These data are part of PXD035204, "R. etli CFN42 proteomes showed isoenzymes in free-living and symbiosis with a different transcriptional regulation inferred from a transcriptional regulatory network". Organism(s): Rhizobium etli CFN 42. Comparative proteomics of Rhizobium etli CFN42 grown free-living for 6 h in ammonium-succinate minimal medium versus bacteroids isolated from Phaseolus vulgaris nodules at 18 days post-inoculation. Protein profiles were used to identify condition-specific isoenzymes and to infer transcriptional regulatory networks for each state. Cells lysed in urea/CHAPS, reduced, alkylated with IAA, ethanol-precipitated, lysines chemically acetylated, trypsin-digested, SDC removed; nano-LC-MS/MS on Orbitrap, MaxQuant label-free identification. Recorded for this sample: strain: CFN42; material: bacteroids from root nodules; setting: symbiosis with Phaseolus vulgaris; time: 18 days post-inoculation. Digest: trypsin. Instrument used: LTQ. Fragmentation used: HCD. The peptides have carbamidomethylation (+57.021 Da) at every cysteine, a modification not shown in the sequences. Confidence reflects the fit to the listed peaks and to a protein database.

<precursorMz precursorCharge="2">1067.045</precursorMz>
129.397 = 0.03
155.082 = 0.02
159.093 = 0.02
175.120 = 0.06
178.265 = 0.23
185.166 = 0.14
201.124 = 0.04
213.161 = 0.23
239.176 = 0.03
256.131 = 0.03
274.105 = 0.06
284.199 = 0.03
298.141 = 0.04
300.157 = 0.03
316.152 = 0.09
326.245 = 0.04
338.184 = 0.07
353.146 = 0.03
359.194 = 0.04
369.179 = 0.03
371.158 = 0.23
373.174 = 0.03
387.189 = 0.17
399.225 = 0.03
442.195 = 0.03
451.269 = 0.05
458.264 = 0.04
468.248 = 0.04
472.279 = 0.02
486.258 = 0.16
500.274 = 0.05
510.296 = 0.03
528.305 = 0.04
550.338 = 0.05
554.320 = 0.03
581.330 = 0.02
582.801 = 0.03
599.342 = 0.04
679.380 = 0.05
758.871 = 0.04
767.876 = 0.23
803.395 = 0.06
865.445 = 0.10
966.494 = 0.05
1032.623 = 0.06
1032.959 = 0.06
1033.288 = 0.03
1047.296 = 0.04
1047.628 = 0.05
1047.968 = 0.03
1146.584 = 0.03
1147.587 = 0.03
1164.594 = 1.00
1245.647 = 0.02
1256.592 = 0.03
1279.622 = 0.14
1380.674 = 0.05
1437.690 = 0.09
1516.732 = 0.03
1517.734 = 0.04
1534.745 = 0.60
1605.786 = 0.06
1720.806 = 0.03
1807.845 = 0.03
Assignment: LVISDAPGTDPTTGEEVIYR 0.99
Chemical formula: C93H149N23O34 | Matched intensity: 78% | Cleavages seen: 16 of 19 | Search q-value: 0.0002 | Source protein: Hypothetical conserved protein (RHE_CH04039, Q2K303) | Residues whose order the peaks leave open: L1-V2, P11-T12, G14-E15
Peak assignments: 175.120 y1+, 338.184 y2+, 451.269 y3+, 550.338 y4+, 679.380 y5+, 865.445 y7+, 966.494 y8+, 1164.594 y10+, 582.801 y10++, 1279.622 y11+, 1380.674 y12+, 1437.690 y13+, 1534.745 y14+, 767.876 y14++, 1605.786 y15+, 803.395 y15++, 1720.806 y16+, 1807.845 y17+, 213.161 b2+, 326.245 b3+, 528.305 b5+, 599.342 b6+, 1146.584 y10-H2O+, 1516.732 y14-H2O+, 758.871 y14-H2O++, 510.296 b5-H2O+, 581.330 b6-H2O+, 185.166 a2+, 155.082 internal PG, 201.124 internal IS, 256.131 internal PGT, 274.105 internal SDA, 298.141 internal ISD-H2O, 300.157 internal PTT, 316.152 internal ISD, 371.158 internal SDAP, 387.189 internal ISDA, 1147.587 y10-H2O+ 13C, 1517.734 y14-H2O+ 13C